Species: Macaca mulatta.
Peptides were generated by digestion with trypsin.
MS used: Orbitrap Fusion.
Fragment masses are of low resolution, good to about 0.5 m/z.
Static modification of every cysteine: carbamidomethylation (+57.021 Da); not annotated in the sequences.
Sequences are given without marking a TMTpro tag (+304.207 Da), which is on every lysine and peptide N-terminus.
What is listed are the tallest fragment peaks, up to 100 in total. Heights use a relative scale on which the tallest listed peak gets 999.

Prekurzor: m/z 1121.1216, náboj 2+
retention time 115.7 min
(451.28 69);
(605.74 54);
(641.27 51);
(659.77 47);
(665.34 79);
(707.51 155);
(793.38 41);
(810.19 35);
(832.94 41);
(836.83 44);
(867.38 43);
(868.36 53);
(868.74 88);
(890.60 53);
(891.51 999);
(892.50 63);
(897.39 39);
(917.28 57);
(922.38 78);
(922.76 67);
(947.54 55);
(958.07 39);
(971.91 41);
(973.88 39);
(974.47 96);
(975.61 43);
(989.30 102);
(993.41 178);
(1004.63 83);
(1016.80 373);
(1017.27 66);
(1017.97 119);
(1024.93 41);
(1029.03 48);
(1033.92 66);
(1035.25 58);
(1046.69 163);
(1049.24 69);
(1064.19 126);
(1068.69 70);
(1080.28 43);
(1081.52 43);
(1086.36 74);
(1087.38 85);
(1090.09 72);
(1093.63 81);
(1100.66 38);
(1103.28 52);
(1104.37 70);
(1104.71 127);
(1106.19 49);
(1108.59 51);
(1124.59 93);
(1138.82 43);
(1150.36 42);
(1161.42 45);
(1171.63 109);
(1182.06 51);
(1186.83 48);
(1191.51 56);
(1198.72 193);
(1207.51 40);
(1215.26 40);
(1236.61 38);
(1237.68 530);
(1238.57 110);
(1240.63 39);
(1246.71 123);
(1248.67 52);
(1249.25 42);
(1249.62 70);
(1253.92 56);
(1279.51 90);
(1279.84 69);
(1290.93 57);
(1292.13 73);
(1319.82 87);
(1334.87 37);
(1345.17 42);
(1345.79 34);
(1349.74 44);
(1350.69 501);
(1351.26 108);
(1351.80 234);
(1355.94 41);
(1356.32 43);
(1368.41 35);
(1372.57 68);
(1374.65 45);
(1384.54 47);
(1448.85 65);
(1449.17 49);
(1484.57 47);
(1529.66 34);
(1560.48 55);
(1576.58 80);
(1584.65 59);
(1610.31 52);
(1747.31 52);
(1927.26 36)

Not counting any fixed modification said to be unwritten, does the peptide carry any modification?
Nope.

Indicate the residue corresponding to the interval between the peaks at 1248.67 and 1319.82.
The peaks are 71.15 apart, matching alanine (A) with residue mass 71.04.

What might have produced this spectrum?
MEEVEAMLLPETLK - 99%

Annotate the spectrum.
451.28 is y1; 665.34 is y3; 793.38 is b4; 891.51 is y5; 892.50 is y5 isotope; 922.38 is b5; 993.41 is b6; 1004.63 is y6; 1100.66 is y7-NH3; 1124.59 is b7; 1237.68 is b8; 1238.57 is b8 isotope; 1248.67 is y8; 1319.82 is y9; 1350.69 is b9; 1448.85 is y10